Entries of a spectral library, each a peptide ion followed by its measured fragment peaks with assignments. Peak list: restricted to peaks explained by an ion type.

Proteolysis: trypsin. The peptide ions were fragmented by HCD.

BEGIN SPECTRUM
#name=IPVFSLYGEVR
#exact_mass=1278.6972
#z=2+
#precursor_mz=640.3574
# m/e, RelativeIntensity, Ion
1166.624, 192, y10
1069.566, 415, y9
970.498, 999, y8
952.490, 17, y8-H2O
823.430, 539, y7
736.400, 170, y6
623.313, 291, y5
583.813, 129, y10(2+)
544.313, 16, b5
526.303, 37, b5-H2O
516.319, 13, a5
485.749, 10, y8(2+)
460.253, 116, y4
457.282, 16, b4
443.226, 13, y4-NH3
431.230, 47, internal PVFS
429.287, 15, a4
403.234, 30, y3
350.135, 14, internal YGE
348.191, 30, internal FSL
344.196, 126, internal PVF
334.178, 13, internal VFS
330.183, 11, internal FSL-H2O
310.212, 57, b3
292.199, 12, b3-H2O
274.187, 170, y2
257.162, 11, y2-NH3
247.146, 14, internal VF
235.108, 16, internal FS
219.149, 31, internal VF-CO
211.144, 232, b2
201.123, 15, internal SL
197.128, 330, internal PV
183.149, 116, a2
175.119, 69, y1
169.134, 411, internal PV-CO
END SPECTRUM
Chance of being right: 0.99

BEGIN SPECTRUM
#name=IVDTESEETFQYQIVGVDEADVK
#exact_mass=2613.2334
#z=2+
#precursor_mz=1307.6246
# m/e, RelativeIntensity, Ion
1463.745, 168, y13
1335.681, 192, y12
1251.079, 122, y22(2+)
1172.623, 127, y11
1044.555, 376, y10
986.435, 126, b9-H2O
931.475, 517, y9
832.403, 999, y8
775.388, 118, y7
676.316, 374, y6
561.298, 102, y5
432.248, 96, y4
346.126, 94, internal DTE
246.182, 121, y2
217.081, 90, internal DT
185.165, 82, a2
END SPECTRUM
Chance of being right: 0.99

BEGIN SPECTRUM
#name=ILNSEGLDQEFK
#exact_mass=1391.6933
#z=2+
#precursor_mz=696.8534
# m/e, RelativeIntensity, Ion
1279.616, 129, y11
1262.583, 39, y11-NH3
1166.530, 790, y10
1149.507, 253, y10-NH3
1148.512, 105, y10-H2O
1052.490, 445, y9
965.458, 255, y8
947.449, 100, y8-H2O
836.414, 705, y7
779.395, 123, y6
666.310, 279, y5
551.282, 250, y4
534.259, 180, y4-NH3
423.224, 84, y3
405.211, 31, y3-H2O
373.136, 33, internal DQE
341.217, 132, b3
331.125, 75, internal NSE
313.113, 44, internal NSE-H2O
294.181, 217, y2
244.092, 36, internal DQ
228.134, 110, internal LN
227.175, 400, b2
202.082, 89, internal NS
199.180, 999, a2
174.087, 48, internal NS-CO
147.113, 163, y1
END SPECTRUM
Chance of being right: 0.99

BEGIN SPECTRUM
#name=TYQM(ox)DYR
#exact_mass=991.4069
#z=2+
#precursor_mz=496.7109
# m/e, RelativeIntensity, Ion
827.369, 35, y6-CH4SO
728.299, 321, y5
711.279, 100, y5-NH3
710.293, 35, y5-H2O
664.305, 515, y5-CH4SO
600.244, 156, y4
536.243, 103, y4-CH4SO
453.209, 131, y3
355.649, 119, y5-H2O(2+)
338.181, 633, y2
321.155, 30, y2-NH3
265.117, 84, b2
237.123, 999, a2
175.118, 87, y1
END SPECTRUM
Chance of being right: 0.99

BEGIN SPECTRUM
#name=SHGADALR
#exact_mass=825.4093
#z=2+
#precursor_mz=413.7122
# m/e, RelativeIntensity, Ion
602.324, 999, y6
585.299, 35, y6-NH3
545.305, 60, y5
371.192, 25, internal ADAL
370.194, 233, y7(2+)
359.239, 185, y3
282.118, 21, b3
225.097, 411, b2
207.086, 22, b2-H2O
197.102, 160, a2
195.087, 60, internal HG
175.118, 154, y1
167.092, 106, internal HG-CO
158.093, 19, y1-NH3
END SPECTRUM
Chance of being right: 0.99